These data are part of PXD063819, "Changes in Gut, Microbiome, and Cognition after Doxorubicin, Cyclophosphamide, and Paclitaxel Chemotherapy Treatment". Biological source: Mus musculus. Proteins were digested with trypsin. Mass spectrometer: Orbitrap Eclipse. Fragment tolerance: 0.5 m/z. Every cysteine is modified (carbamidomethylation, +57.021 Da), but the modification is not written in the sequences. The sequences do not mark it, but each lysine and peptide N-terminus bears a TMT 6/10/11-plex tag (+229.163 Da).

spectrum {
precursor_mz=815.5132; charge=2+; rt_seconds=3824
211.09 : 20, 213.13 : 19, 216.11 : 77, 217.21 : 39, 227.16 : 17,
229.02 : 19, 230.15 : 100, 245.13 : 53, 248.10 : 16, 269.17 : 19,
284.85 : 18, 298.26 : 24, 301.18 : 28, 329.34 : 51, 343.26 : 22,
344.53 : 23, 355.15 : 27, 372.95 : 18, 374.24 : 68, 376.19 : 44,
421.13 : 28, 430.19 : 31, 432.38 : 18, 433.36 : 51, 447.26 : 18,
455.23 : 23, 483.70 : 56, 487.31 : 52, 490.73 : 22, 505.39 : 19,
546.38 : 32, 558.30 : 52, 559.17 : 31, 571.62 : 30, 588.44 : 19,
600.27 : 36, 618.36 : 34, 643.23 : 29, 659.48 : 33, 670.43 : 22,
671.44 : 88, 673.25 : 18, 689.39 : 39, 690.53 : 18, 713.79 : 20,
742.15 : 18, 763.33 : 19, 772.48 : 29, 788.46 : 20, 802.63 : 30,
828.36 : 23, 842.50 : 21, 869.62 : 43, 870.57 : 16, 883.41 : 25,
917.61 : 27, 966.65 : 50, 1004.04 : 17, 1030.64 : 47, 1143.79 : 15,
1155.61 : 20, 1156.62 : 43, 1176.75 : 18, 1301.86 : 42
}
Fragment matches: 376.19 -> y1, 505.39 -> y2, 618.36 -> y3, 689.39 -> y4, 802.63 -> y5, 917.61 -> y6, 1030.64 -> y7, 1143.79 -> y8, 1301.86 -> y10, 329.34 -> b1, 430.19 -> b2, 487.31 -> b3, 600.27 -> b4, 828.36 -> b6, 301.18 -> a1, 690.53 -> y4 isotope
Rank 1: VTGLLDLALEK [very likely]
Modifications: only the fixed ones
Formula: C69[13C]8H134N14[15N]2O21
Precursor error: -0.0 ppm
Share of listed intensity explained: 26%
Bond coverage: 10 of 10
Stretches of unproven order: none